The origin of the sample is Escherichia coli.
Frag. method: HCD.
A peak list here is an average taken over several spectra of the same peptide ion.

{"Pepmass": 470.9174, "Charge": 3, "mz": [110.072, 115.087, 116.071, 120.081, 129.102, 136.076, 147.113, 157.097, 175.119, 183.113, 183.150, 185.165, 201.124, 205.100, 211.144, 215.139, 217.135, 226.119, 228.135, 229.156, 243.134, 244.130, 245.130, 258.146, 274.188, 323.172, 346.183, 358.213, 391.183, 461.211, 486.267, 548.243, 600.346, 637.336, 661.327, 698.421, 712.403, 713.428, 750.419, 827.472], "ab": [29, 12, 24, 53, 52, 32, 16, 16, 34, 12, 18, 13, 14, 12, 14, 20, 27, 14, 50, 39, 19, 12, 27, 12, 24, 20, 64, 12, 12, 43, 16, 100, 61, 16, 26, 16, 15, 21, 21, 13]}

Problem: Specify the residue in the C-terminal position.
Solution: R = arginine.

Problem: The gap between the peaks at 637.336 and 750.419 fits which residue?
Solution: Subtraction gives 113.083, which matches the residue mass of leucine or isoleucine (L/I) (113.084).

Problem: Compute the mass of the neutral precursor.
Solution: Taking the proton mass 1.00728 off the m/z and then multiplying by 3 gives 1409.730 Da.

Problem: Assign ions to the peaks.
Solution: 548.243: y5, 346.183: y3, 120.081: imm(F), 461.211: y4, 175.119: y1, 136.076: imm(Y), 661.327: y6, 750.419: b6, 637.336: b5, 358.213: PFL internal

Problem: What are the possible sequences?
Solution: TKYPFLLSN[+0.9840]GNR (98%)